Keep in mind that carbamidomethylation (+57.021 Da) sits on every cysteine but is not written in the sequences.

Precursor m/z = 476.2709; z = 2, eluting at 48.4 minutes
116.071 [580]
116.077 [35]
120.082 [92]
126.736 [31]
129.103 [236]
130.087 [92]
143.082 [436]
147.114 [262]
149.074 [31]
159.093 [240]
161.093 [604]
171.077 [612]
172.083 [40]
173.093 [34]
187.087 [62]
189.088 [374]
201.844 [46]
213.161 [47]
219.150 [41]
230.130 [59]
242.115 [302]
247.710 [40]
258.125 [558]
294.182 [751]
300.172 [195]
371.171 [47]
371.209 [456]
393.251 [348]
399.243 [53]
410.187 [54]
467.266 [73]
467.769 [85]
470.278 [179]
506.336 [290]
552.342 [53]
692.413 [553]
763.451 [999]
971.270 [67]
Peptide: STAWLVFK 99%
Modified residues: none; Elemental formula: C47H70N10O11; Monoisotopic mass: 950.5226 Da; Mass error: +4.9 ppm; Explained intensity: 83%; Protein: Homocysteine-responsive endoplasmic reticulum-resident ubiquitin-like domain member 1 protein (HERPUD1, Q15011); Organism: Homo sapiens; Residues whose order the peaks leave open: S1-T2
Explained peaks:
y6	763.451
y2	294.182
b2-H2O	171.077
a2	161.093
internal AW	258.125
y5	692.413
internal AWL	371.209
b2	189.088
y3	393.251
b3-H2O	242.115
y4	506.336
y1	147.114
immonium W	159.093
y1-H2O	129.103
internal WL	300.172
internal AWLV	470.278
immonium F	120.082
y1-NH3	130.087
parent-H2O²⁺ iso1	467.769
parent-H2O²⁺	467.266
internal AW-CO	230.130
internal WLV	399.243
internal LV	213.161
b2-H2O iso1	172.083
internal TA	173.093

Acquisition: The sample originates from Homo sapiens. Frag. method: HCD.